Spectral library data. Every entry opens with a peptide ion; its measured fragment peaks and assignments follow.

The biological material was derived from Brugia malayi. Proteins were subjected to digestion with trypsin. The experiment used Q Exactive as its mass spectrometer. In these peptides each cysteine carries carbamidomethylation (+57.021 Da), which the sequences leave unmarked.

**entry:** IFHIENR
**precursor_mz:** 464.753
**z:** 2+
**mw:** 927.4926
# Ion m/z	rel_int	label
110.071	100	Imm-H
334.676	89	y5^2
531.286	59	y4
120.080	58	Imm-F
668.344	42	y5
172.955	37
129.102	33
175.118	30	y1
289.160	27	y2
223.154	25	int HI-28
418.202	24	y3
233.164	23	a2
408.210	22	y6^2
440.902	19
285.133	19	int FH
159.091	17
174.952	17
398.217	17	b3
171.148	16
598.289	15
272.134	14	y2-17
136.075	14
159.076	12
251.149	12	int HI
361.024	11
102.055	10	Imm-E
718.333	9
846.428	8
158.092	8	y1-17
815.415	8	y6
176.949	8
112.087	8	Imm-R-17
431.084	7
359.239	7
378.902	7
670.370	7
131.081	6
422.890	6
178.133	6
166.061	6
111.117	6
257.138	6	y4-18^2
138.066	6
621.815	5
212.117	5
268.106	5
336.931	5
362.181	5
215.138	5
115.086	4
130.065	4
395.008	4
322.153	4
266.930	4
522.301	4
603.306	4
261.159	4	b2
505.248	4
265.959	4
380.207	4	b3-18
255.108	4
132.080	4
447.233	4
187.071	4
Match confidence: 0.99

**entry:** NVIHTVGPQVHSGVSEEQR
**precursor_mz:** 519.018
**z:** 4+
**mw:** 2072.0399
# Ion m/z	rel_int	label
299.061	100
110.072	47	Imm-H
186.124	28	a2
415.036	23
167.055	21
344.976	16
303.177	15	y2
281.050	15
149.045	15
432.220	14	y3
359.028	14
620.984	13	y17^3+i
620.650	10	y17^3
891.416	10	y8
175.119	9	y1
251.150	9
503.106	9
705.338	8	y13^2
648.292	8	y5
102.055	8	Imm-E
614.980	8
127.087	8
805.396	7	y15^2
239.095	7
172.955	7
237.123	7
166.061	7
174.952	6
561.261	6	y4
646.832	6
1028.473	6	y9
436.841	6
214.118	6	b2
136.075	6
169.097	6
101.071	5	Imm-Q
141.102	5
454.852	4
226.118	4
324.651	4	y5^2
614.646	4
129.102	4
223.064	4
577.286	4
677.330	4	y12^2+i
221.084	4
239.113	4
696.355	4
225.043	3
676.828	3	y12^2
686.817	3
173.128	3
683.864	3
217.082	3
582.954	3	y16^3
804.383	3	y7
189.087	3
283.030	3
414.208	3	y3-18
687.346	3
115.087	3
713.384	3	b14^2
286.151	3	y2-17
531.255	3
Match confidence: 0.99

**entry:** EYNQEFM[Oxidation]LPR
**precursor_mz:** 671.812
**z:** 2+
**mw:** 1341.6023
# Ion m/z	rel_int	label
136.076	100	Imm-Y
272.171	80	y2
247.107	55
265.118	52	a2
175.118	39	y1
255.145	36	y2-17
679.359	31	y5
808.400	30	y6
129.102	30
120.081	29	Imm-F
615.360	28	y5-64
200.118	28
385.256	27	y3
102.055	25	a1
101.071	22	Imm-Q
389.145	22	b3-18
169.133	20
744.402	19	y6-64
202.086	18
132.077	18
104.053	18	Imm-M
147.113	17
243.108	17	int NQ
309.101	17
1050.496	16	y8
264.079	16
420.133	15
275.103	15	b2-18
532.291	14	y4
293.113	14	b2
477.154	14
468.292	13	y4-64
110.071	13
130.086	13
129.066	12
312.155	12
372.151	11	int NQE
936.455	11	y7
158.092	11	y1-17
140.082	11
872.457	11	y7-64
226.082	10
986.503	10	y8-64
217.136	10
209.055	10
171.112	9
115.087	8
884.899	8
258.108	8	int QE
317.109	8
152.070	8
183.113	8
220.096	8
281.112	8
639.290	8
277.117	7	int EF
1034.504	7
263.102	7
112.087	7	Imm-R-17
646.245	7	b5-18
914.453	7
186.087	7
241.082	7
199.071	7
Match confidence: 0.99

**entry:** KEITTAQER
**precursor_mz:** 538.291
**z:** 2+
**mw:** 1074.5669
# Ion m/z	rel_int	label
129.103	100
818.439	58	y7
705.354	52	y6
947.482	47	y8
240.135	28	b2-18
175.120	26	y1
604.307	21	y5
529.779	17	prec-17^2
503.259	12	y4
241.119	11	b2-17
215.140	9	int IT
101.108	9	a1
371.230	9	b3
158.093	9	y1-17
258.146	8	b2
213.124	7
353.219	6	b3-18
185.092	6	int TT-18
116.071	6
529.287	6	prec-18^2
929.471	6	y8-18
200.104	5	int AQ
101.072	5	Imm-Q
102.056	5	Imm-E
304.163	5	y2
661.327	5
197.129	4	int IT-18
398.168	4
287.136	4	y2-17
112.088	4	Imm-R-17
269.125	4
397.185	4
256.130	3
258.109	3	int QE
415.194	3	y3-17
203.103	3	int TT
520.282	3
472.282	3	b4
185.129	3
432.222	3	y3
957.463	3
222.124	3
243.135	3	int EI
195.113	3
197.165	3
299.063	3
130.087	3
145.098	3
380.158	3
111.092	3
486.232	3	y4-17
800.426	3	y7-18
298.177	3
167.119	3
112.076	2
225.124	2	int EI-18
240.099	2	int QE-18
241.083	2
129.067	2
409.208	2
115.087	2
774.409	2
139.087	2
391.198	2
Match confidence: 0.99

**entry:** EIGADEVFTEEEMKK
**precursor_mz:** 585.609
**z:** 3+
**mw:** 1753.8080
# Ion m/z	rel_int	label
197.127	100
756.843	97	y13^2
215.138	80	a2
129.065	65	int GA
120.080	64	Imm-F
245.075	60	int DE
129.102	60	y1-18
692.815	50	y11^2
1041.486	40	y8
244.091	33	int GAD
225.122	29	b2-18
101.071	26	int GA-28
102.055	25	a1
894.419	23	y7
282.143	18	b3-18
217.081	17	int DE-28
570.780	14	y9^2
275.206	14	y2
147.112	13	y1
259.091	13	int EE
373.133	13	int GADE
231.096	12	int TE
170.117	12
728.334	12	y12^2
793.370	12	y6
406.246	12	y3
635.302	11	y10^2
1140.557	10	y9
201.122	10	int EV-28
187.070	10	int AD
260.141	9	int MK
521.247	9	y8^2
344.143	8	int DEV
183.112	8
243.133	8	b2
241.080	8	int EE-18
489.179	8	int TEEE
664.327	8	y5
231.111	8	int FT-18
316.112	8	int ADE
626.296	8	y10-18^2
203.101	7	int TE-28
130.086	7	y1-17
345.139	7
355.122	7
535.286	7	y4
110.071	6
325.185	6
573.599	6
199.070	6
298.138	6
472.201	6
213.086	6	int TE-18
388.133	6	int EEE
136.075	5
504.898	5	y13^3
229.117	5	int EV
249.122	5	int FT
360.137	5	int TEE
176.106	5
353.179	5	b4-18
141.065	5
185.055	5
254.148	4
Match confidence: 0.99